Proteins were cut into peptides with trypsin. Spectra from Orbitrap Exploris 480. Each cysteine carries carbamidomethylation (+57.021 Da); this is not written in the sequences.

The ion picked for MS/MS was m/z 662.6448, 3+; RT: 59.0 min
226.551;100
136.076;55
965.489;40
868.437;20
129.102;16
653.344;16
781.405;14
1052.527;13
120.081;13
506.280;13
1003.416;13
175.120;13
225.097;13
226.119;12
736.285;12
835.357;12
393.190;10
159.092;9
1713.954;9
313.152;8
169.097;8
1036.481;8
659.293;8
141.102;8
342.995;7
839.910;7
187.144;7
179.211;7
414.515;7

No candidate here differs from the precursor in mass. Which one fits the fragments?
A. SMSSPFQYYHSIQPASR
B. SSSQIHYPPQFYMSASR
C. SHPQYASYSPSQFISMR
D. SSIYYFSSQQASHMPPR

The answer is C, SHPQYASYSPSQFISMR. Matches among the b and y ions: 1 for A, 1 for B, 9 for C and 1 for D.

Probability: 99%
Assignments:
ion	m/z
imm. F	120.081
imm. Y	136.076
y1	175.120
b2	225.097
internal PQ	226.119
internal PSQ	313.152
y3	393.190
y4	506.280
y5	653.344
y6	781.405
y7	868.437
y8	965.489
b9-18	1003.416
y9	1052.527